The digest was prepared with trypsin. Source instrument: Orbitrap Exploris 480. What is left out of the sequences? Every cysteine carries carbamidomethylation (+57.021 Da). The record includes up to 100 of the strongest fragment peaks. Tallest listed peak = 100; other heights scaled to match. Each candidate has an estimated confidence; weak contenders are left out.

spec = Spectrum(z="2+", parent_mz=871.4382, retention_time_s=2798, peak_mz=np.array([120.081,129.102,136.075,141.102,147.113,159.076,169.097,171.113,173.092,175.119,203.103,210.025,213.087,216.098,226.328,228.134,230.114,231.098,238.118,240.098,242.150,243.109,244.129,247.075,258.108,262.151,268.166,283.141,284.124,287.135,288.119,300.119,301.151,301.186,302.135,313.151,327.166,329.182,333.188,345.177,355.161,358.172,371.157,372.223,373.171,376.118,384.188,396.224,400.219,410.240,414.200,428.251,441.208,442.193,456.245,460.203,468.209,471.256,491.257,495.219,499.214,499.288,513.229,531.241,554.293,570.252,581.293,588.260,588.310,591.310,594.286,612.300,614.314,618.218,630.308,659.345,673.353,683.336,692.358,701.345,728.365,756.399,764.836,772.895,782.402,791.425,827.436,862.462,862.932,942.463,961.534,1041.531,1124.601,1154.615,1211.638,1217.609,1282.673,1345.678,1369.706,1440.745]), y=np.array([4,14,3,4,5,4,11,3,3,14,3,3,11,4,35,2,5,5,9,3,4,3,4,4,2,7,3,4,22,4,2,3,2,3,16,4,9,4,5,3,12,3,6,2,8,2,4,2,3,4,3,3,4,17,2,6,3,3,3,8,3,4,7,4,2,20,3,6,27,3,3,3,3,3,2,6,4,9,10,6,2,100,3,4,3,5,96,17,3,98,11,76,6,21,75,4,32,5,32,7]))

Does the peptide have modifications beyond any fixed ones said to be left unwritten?
Yes, it carries deamidation on Q1.

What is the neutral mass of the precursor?
1740.862 Da, from (m/z − 1.00728) × 2.

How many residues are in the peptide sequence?
Residue count: 19.

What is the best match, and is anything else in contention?
Q(deam)TAASAGLVDAPAPSAASR, 0.99

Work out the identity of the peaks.
175.119 y(1)+, 262.151 y(2)+, 333.188 y(3)+, 491.257 y(5)+, 588.310 y(6)+, 659.345 y(7)+, 756.399 y(8)+, 827.436 y(9)+, 942.463 y(10)+, 1041.531 y(11)+, 1154.615 y(12)+, 1211.638 y(13)+, 1282.673 y(14)+, 1369.706 y(15)+, 1440.745 y(16)+, 231.098 b(2)+, 302.135 b(3)+, 373.171 b(4)+, 460.203 b(5)+, 531.241 b(6)+, 588.260 b(7)+, 701.345 b(8)+, 213.087 b(2)-H2O+, 284.124 b(3)-H2O+, 355.161 b(4)-H2O+, 442.193 b(5)-H2O+, 513.229 b(6)-H2O+, 570.252 b(7)-H2O+, 683.336 b(8)-H2O+, 782.402 b(9)-H2O+, 203.103 a(2)+, 345.177 a(4)+, 673.353 a(8)+, 862.932 precursor-NH3++, 141.102 int. AP-CO, 159.076 int. AS, 169.097 int. AP, 171.113 int. GL, 173.092 int. TA, 216.098 int. SAG, 230.114 int. AAS, 242.150 int. AGL, 244.129 int. TAA, 287.135 int. ASAG, 301.151 int. AASA, 327.166 int. APSA, 329.182 int. SAGL, 414.200 int. PSAAS